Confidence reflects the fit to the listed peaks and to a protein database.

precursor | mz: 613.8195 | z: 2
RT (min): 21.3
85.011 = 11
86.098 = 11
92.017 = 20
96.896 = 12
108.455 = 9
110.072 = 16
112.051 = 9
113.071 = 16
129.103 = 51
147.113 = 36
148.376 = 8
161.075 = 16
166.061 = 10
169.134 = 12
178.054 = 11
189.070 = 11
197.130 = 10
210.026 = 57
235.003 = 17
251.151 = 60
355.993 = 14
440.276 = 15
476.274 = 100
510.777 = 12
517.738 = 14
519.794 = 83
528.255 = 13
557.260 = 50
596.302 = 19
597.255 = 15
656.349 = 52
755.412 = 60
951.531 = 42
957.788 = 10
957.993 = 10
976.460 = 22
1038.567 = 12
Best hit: GMSPVVSEHRK
P(correct): 99%
Modified residues: none
Calculated monoisotopic mass: 1225.6237 Da
Error: +0.6 ppm
Backbone bonds with an ion: 6 of 10
Protein: Ataxin-2 (Atxn2, O70305)
Observed mass: 1225.624 Da
Stretches of unproven order: G1-M2, P4-V5, S7-E8, H9-R10
Interpreted peaks:
147.11 y1
440.28 y3
656.35 y5
755.41 y6
951.53 y8
476.27 y8^2
1038.57 y9
519.79 y9^2
189.07 b2
129.10 y1-18
510.78 y9-18^2
161.08 a2
169.13 int. PV-28
197.13 int. PV
110.07 immonium H

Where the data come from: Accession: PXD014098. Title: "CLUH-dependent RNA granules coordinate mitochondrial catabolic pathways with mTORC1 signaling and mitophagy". Taxon: Mus musculus. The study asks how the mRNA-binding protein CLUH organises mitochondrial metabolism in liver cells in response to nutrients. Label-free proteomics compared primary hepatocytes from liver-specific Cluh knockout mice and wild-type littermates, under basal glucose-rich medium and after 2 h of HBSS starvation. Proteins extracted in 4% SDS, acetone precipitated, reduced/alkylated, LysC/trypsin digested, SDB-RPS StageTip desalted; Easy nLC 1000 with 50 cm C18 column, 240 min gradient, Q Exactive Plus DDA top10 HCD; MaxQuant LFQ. Sample conditions: material: primary hepatocytes; genotype: liver-specific Cluh knockout. The proteins were cleaved with trypsin. Ion dissociation was performed by HCD.